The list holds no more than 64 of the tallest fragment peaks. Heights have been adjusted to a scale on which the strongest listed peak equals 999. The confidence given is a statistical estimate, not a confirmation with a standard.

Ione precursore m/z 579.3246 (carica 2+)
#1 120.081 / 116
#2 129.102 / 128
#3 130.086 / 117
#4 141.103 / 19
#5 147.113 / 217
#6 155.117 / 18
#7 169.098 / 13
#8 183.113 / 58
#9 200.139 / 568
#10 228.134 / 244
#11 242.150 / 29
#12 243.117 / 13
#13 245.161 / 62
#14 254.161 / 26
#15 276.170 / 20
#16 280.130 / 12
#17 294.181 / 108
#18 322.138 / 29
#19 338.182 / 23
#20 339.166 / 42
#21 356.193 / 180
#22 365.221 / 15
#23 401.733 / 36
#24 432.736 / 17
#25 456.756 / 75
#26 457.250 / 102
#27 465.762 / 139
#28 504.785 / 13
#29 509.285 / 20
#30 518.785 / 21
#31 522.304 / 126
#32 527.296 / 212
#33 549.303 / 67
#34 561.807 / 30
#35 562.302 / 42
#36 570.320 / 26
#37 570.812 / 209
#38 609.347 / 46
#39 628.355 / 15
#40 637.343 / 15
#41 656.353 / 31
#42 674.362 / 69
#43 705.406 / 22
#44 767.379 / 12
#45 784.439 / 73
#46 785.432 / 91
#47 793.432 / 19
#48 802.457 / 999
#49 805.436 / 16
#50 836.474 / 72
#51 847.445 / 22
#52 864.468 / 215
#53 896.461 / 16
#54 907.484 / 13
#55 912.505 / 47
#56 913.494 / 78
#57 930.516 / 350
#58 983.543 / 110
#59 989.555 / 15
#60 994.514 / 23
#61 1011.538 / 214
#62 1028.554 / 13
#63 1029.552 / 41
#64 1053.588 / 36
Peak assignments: 147.11 = y1 | 294.18 = y2 | 365.22 = y3 | 549.30 = y5 | 705.41 = y6 | 802.46 = y7 | 401.73 = y7^2+ | 930.52 = y8 | 465.76 = y8^2+ | 522.30 = y9^2+ | 228.13 = b2 | 356.19 = b3 | 609.35 = b5 | 793.43 = b7 | 864.47 = b8 | 432.74 = b8^2+ | 1011.54 = b9 | 129.10 = y1-H2O | 130.09 = y1-NH3 | 276.17 = y2-H2O | 784.44 = y7-H2O | 785.43 = y7-NH3 | 912.51 = y8-H2O | 913.49 = y8-NH3 | 456.76 = y8-H2O^2+ | 457.25 = y8-NH3^2+ | 338.18 = b3-H2O | 339.17 = b3-NH3 | 847.45 = b8-NH3 | 994.51 = b9-NH3 | 200.14 = a2 | 836.47 = a8 | 983.54 = a9 | 570.32 = precursor-H2O^2+ | 570.81 = precursor-NH3^2+ | 242.15 = internal LQ | 254.16 = internal PR | 509.29 = internal PRPSA | 656.35 = internal PRPSAF | 120.08 = immonium F
Likeliest peptide: NLQPRPSAFK
Chance of being right: 99%
Mods: none
Molecular formula: C52H84N16O14
Calculated monoisotopic mass: 1156.6353 Da
Intensity explained: 86%
Neutral mass: 1156.635 Da
Residues whose order the peaks leave open: P6-S7

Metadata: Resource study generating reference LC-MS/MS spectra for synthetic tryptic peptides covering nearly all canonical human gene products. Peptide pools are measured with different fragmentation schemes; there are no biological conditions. The method of fragmentation was HCD. The sample consists of synthetic peptides.